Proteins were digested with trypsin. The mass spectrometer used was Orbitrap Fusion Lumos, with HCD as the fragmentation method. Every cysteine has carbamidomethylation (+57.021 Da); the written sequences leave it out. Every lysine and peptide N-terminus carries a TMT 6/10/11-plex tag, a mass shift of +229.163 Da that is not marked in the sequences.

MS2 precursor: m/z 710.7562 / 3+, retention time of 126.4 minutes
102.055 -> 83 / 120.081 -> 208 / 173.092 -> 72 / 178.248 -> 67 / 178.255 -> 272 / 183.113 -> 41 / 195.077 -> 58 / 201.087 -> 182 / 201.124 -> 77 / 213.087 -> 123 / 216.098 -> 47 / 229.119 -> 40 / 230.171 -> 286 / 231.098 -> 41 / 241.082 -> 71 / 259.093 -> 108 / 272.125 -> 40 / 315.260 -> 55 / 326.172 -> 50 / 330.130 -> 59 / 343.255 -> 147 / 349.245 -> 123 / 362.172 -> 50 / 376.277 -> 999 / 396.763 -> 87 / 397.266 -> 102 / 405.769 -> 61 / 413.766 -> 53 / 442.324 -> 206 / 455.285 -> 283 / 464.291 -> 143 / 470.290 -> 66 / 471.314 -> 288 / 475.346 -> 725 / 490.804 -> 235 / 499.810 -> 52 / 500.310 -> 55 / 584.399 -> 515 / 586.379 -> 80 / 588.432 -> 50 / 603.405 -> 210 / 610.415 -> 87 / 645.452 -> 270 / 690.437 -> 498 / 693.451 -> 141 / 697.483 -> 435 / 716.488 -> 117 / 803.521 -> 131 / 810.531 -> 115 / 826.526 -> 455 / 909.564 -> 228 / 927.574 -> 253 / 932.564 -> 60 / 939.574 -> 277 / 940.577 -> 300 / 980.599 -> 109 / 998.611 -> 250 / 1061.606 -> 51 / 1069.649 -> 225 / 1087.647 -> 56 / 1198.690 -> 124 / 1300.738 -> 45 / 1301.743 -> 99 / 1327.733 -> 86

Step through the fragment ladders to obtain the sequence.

At charge 3+, a precursor m/z of 710.7562 gives a neutral mass of 2129.247 Da.

The y series is read from the C-terminus and starts from water plus a proton (19.018):
y1 376.277: +357.259 = K(+229.16)
y2 475.346: +99.069 = V
y3 603.405: +128.059 = Q
y4 690.437: +87.032 = S
y5 803.521: +113.084 = L/I
y6 932.564: +129.043 = E
y7 1061.606: +129.042 = E
End of the y ladder to MH+: 1068.65 = residues not identified by this step

b series, read from the N-terminus, starting from a proton (1.007):
b1 343.255: +342.248 = L/I with the terminal +229.16
b2 471.314: +128.059 = Q
b3 584.399: +113.085 = L/I
b4 697.483: +113.084 = L/I
b5 826.526: +129.043 = E
b6 927.574: +101.048 = T
b7 998.611: +71.037 = A
b8 1069.649: +71.038 = A
b9 1198.690: +129.041 = E
b10 1327.733: +129.043 = E

matched_peptide = IQLLETAAEELSQVK; calculated_mass = 2129.235 Da. The steps do not tell L from I, so the letters chosen there are not shown by the ladders.

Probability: 0.99
Labelled peaks: 376.277 y1 +K, 475.346 y2 +V, 603.405 y3 +Q, 690.437 y4 +S, 803.521 y5 +L, 932.564 y6 +E, 1061.606 y7 +E, 343.255 b1 +I, 471.314 b2 +Q, 584.399 b3 +L, 697.483 b4 +L, 826.526 b5 +E, 927.574 b6 +T, 998.611 b7 +A, 1069.649 b8 +A, 1198.690 b9 +E, 1327.733 b10 +E, 586.379 y3-NH3, 909.564 b6-H2O, 980.599 b7-H2O, 315.260 a1, 173.092 int(TA), 183.113 int(LS-H2O), 201.087 int(AE), 201.124 int(LS), 213.087 int(ET-H2O), 216.098 int(SQ), 231.098 int(ET), 241.082 int(EE-H2O), 259.093 int(EE), 272.125 int(AAE), 330.130 int(AEE), 102.055 immonium E, 230.171 whole tag